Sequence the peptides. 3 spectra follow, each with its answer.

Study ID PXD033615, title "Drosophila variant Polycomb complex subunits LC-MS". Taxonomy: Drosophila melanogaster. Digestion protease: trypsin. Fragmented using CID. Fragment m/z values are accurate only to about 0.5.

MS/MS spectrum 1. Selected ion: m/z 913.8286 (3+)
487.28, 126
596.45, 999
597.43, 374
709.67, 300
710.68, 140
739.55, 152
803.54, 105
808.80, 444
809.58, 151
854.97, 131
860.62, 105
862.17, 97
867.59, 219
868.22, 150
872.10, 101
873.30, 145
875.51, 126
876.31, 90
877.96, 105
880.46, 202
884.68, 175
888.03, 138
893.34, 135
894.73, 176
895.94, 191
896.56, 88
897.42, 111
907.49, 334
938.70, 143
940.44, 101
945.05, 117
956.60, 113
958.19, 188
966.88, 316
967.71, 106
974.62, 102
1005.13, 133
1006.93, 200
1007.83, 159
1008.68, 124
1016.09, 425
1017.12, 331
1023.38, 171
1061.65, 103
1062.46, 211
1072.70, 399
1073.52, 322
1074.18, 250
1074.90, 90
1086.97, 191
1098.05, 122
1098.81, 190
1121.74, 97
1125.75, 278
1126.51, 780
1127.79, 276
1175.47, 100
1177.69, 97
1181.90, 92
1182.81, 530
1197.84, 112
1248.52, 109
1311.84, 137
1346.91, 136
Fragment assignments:
- 596.45: y6
- 808.80: y8
- 1016.09: b21++
- 1072.70: b22++
- 597.43: y6 isotope
- 907.49: y9
- 966.88: b20++
- 709.67: y7
- 1125.75: y23++
- 867.59: b18++
- 1006.93: y10
- 1007.83: y10 isotope
- 710.68: y7 isotope
- 1346.91: b14
- 956.60: b10-H2O
- 1061.65: y21++
- 974.62: b10
- 940.44: y19++
Ranking:
1. TAGFIGADQLGDSLKGSDVVVIPAGVPR	90%
Modified residues: none; Protein: Malate dehydrogenase, mitochondrial (Mdh2, Q9VEB1)

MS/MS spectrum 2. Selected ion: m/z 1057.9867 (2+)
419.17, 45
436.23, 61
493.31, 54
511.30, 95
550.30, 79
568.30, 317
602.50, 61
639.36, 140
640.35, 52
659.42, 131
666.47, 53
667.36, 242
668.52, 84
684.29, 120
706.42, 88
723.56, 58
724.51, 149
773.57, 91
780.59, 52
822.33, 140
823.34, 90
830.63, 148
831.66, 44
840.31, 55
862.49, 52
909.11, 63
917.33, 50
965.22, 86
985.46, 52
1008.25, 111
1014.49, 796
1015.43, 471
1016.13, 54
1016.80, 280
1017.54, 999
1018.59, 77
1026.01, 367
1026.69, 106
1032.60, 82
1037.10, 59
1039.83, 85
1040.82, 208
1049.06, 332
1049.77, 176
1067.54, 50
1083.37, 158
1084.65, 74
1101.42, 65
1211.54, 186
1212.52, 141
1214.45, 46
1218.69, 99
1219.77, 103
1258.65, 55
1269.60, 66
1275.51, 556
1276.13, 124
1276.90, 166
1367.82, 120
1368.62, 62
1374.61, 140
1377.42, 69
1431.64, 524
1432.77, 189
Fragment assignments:
- 1014.49: y13
- 1275.51: y16
- 1431.64: y18
- 1015.43: y13 isotope
- 1049.06: parent-H2O++
- 568.30: b9-NH3
- 667.36: b10-NH3
- 1432.77: y18 isotope
- 1083.37: b15-H2O
- 822.33: b12-H2O
- 1374.61: y17
- 659.42: y8
- 684.29: b10
- 1218.69: y15
- 511.30: b8-NH3
- 773.57: y10
- 668.52: b10-NH3 isotope
- 1101.42: b15
- 602.50: y7
- 840.31: b12
- 1258.65: y16-NH3
- 917.33: y12
Ranking:
1. QGGGGGGGGVGVGGM(ox)PSGGGGGGVGNAK	90%
Modified residues: oxidation on M15; Protein: Discs overgrown protein kinase (dco, O76324)

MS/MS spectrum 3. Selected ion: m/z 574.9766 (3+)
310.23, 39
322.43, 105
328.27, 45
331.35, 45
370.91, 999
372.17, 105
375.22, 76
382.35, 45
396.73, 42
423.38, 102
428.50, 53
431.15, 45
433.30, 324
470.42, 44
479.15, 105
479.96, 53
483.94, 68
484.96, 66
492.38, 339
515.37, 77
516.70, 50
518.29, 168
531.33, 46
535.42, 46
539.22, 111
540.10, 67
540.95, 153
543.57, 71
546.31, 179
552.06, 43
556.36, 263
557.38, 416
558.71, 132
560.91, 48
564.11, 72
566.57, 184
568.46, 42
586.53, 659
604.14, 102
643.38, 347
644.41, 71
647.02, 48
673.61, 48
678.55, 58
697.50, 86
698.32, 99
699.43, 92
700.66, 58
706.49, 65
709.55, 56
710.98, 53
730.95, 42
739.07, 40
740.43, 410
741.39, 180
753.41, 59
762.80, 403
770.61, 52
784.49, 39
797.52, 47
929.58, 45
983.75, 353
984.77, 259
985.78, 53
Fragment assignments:
- 370.91: y6++
- 740.43: y6
- 762.80: y13++
- 983.75: b9
- 643.38: y5
- 492.38: b9++
- 556.36: b5
- 984.77: b9 isotope
- 741.39: y6 isotope
- 546.31: y4
- 540.95: b10++
- 322.43: y5++
- 423.38: b4-H2O
- 644.41: y5 isotope
- 710.98: b13++
- 647.02: b12++
Ranking:
1. AKIQDKEGIPPDQQR	95%
Modified residues: none